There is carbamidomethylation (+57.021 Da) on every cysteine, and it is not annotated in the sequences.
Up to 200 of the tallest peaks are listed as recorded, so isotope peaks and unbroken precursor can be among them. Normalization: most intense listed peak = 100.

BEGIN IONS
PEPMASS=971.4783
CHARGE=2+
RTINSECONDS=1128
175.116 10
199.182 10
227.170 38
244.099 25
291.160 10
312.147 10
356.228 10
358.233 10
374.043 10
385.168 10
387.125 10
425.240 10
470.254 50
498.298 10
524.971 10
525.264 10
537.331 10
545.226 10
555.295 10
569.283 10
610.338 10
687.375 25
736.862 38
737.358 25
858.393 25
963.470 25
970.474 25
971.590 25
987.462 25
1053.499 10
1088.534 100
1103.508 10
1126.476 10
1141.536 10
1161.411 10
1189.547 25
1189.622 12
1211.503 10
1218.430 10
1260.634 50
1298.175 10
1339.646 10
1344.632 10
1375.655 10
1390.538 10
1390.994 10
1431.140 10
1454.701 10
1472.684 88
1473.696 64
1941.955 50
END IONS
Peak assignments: y10 = 1088.534, y14 = 1472.684, y14 M+1 = 1473.696, b4 = 470.254, y12 = 1260.634, precursor = 1941.955, y14++ = 736.862, y6 = 687.375, y14++ M+1 = 737.358, y16++ = 858.393, y1 = 175.116, a2 = 199.182, y4-H2O = 498.298, b11 = 1141.536, y13 = 1375.655, y14-H2O = 1454.701
Ranked matches:
* LLENPDATTDANGNLIDR | high
Modifications: none; Calculated mass: 1940.9439 Da; Mass error: -1.0 ppm; Bond coverage: 8 of 17; Measured neutral mass: 1940.942 Da; Residues whose order the peaks leave open: E3-N4, A7-T8, T9-A11, G13-D17

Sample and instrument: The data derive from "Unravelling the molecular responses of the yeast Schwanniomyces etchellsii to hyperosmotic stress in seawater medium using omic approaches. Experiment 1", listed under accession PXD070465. The sample: organism: Schwanniomyces etchellsii; strain: CECT 11406; material: yeast cells. The sample was digested using trypsin. MS used: TripleTOF 6600+.